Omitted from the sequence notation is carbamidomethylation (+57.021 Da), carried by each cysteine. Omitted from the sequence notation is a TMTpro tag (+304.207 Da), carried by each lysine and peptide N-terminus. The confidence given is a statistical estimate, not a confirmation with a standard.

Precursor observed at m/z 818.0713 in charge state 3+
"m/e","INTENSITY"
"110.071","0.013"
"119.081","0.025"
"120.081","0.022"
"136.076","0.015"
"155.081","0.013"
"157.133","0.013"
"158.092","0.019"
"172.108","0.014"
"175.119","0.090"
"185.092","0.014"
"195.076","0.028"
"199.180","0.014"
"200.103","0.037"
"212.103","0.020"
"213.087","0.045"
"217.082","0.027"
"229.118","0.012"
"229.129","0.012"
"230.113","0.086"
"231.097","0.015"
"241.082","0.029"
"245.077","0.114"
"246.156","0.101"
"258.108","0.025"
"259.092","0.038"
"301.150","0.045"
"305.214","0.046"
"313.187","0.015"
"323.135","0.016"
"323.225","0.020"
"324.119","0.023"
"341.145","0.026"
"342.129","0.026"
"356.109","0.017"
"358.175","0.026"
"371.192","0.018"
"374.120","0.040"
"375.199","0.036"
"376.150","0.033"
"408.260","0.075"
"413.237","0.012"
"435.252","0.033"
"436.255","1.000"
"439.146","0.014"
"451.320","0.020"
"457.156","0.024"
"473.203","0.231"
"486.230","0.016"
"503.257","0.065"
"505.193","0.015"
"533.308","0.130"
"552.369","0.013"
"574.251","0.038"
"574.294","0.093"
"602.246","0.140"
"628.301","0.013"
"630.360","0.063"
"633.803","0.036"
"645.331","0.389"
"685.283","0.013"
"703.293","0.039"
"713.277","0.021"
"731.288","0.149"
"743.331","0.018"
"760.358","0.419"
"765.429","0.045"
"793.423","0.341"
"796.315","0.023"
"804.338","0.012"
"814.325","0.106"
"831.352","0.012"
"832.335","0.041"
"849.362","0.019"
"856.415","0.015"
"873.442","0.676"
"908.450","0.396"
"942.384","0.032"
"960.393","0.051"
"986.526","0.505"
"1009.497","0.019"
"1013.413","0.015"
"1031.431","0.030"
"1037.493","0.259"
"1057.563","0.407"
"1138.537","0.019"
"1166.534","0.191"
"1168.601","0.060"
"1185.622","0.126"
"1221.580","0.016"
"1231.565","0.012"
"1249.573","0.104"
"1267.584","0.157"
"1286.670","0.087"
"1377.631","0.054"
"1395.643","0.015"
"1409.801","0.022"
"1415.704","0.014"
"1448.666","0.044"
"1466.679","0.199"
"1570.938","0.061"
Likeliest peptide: MPPYDEETQAIIDAAQEAR
Match probability: 99%
Elemental formula: C99[13C]7H167N25[15N]2O37S | Matched intensity: 89% | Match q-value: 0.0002 | Taxon: Rattus norvegicus
Annotated peaks: 136.076 = immonium Y; 158.092 = y1-17; 172.108 = internal QA-28; 175.119 = y1; 200.103 = internal QA; 212.103 = internal TQ-18; 213.087 = internal ET-18; 217.082 = internal DE-28; 229.118 = internal ID; 229.129 = y2-17; 230.113 = internal TQ; 231.097 = internal ET; 241.082 = internal EE-18; 245.077 = internal DE; 246.156 = y2; 258.108 = internal QE; 259.092 = internal EE; 301.150 = internal TQA; 305.214 = tag ion; 313.187 = internal QAI; 356.109 = internal DEE-18; 358.175 = y3-17; 371.192 = internal IDAA; 374.120 = internal DEE; 375.199 = y3; 376.150 = internal PYD; 408.260 = a1; 413.237 = internal AIID; 436.255 = b1; 473.203 = internal PPYD; 486.230 = y4-17; 503.257 = y4; 505.193 = internal PYDE; 533.308 = b2; 574.294 = y5; 602.246 = internal PPYDE; 628.301 = y6-17; 630.360 = b3; 645.331 = y6; 731.288 = internal PPYDEE; 743.331 = y7-17; 760.358 = y7; 765.429 = a4; 793.423 = b4; 856.415 = y8-17; 873.442 = y8; 908.450 = b5; 986.526 = y9; 1009.497 = a6; 1037.493 = b6; 1057.563 = y10; 1138.537 = a7; 1166.534 = b7; 1168.601 = y11-17; 1185.622 = y11; 1249.573 = b8-18; 1267.584 = b8; 1286.670 = y12; 1377.631 = b9-18; 1395.643 = b9; 1415.704 = y13; 1448.666 = b10-18; 1466.679 = b10

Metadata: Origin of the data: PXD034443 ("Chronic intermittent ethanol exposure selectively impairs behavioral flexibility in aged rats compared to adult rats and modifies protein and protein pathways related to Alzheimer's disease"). The sample was obtained from Rattus norvegicus. Conditions of this sample: material: hippocampus; time: aged (70 weeks old at start); tmt mix: ethanol gavage and water gavage rats; fraction: 12. Digest: trypsin. The mass spectrometer used for acquisition was Q Exactive HF.